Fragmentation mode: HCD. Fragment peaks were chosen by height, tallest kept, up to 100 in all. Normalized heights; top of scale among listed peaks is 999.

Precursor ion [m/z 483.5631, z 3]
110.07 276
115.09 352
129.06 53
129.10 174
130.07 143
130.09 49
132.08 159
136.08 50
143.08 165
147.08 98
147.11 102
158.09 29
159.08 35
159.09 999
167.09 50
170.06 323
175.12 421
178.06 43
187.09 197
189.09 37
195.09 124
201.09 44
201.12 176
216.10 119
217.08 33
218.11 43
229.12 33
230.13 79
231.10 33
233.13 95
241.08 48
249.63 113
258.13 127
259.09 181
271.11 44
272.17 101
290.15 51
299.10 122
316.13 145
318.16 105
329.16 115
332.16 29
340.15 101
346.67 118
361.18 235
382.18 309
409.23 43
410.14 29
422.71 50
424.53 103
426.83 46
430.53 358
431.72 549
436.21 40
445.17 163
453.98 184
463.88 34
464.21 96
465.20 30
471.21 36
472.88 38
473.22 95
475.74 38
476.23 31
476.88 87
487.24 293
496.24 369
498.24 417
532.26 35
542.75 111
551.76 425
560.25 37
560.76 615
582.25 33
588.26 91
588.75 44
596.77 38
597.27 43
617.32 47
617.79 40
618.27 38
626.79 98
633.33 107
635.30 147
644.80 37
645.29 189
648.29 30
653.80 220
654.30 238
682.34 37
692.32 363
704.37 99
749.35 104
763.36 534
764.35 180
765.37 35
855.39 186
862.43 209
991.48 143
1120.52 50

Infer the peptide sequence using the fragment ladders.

The 3+ precursor ion, m/z 483.5631, has neutral mass 1447.667 Da.

Start at 19.018 (water plus a proton) and follow the y series from the C-terminus:
y1 175.12: +156.10 = R
y2 290.15: +115.03 = D
y3 361.18: +71.03 = A
y4 498.24: +137.06 = H
y5 635.30: +137.06 = H
y6 692.32: +57.02 = G
y7 763.36: +71.04 = A
y8 862.43: +99.07 = V
y9 991.48: +129.05 = E
y10 1120.52: +129.04 = E
Intact peptide (MH+) less the final y ion: 328.15 = residues not identified by this step

Beginning at a proton (1.007), read the b ions from the N-terminus:
b2 143.08: +142.07 = tentatively A + A
b3 329.16: +186.08 = W

From these steps alone: [142.07]WEEVAGHHADR.

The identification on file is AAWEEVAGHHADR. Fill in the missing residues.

Gap 142.07 -> AA (142.074)
Whole peptide: calculated 1447.659 Da, measured 1447.667.

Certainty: very high
Assignments: 110.07 -> immonium H; 115.09 -> a2; 143.08 -> b2; 158.09 -> y1-NH3; 159.09 -> immonium W; 167.09 -> internal GH-CO; 175.12 -> y1; 195.09 -> internal GH; 201.12 -> internal EV-CO; 229.12 -> internal EV; 230.13 -> internal AW-CO; 231.10 -> internal EE-CO; 249.63 -> y4++; 258.13 -> internal AW; 259.09 -> internal EE; 290.15 -> y2; 316.13 -> internal WE; 318.16 -> y5++; 329.16 -> b3; 346.67 -> y6++; 361.18 -> y3; 382.18 -> y7++; 422.71 -> y8-H2O++; 431.72 -> y8++; 436.21 -> y11+++; 445.17 -> internal WEE; 487.24 -> y9-H2O++; 496.24 -> y9++; 498.24 -> y4; 551.76 -> y10-H2O++; 560.76 -> y10++; 618.27 -> y5-NH3; 635.30 -> y5; 644.80 -> y11-H2O++; 645.29 -> y11-NH3++; 653.80 -> y11++; 654.30 -> y11++ 13C; 692.32 -> y6; 763.36 -> y7; 862.43 -> y8; 991.48 -> y9; 1120.52 -> y10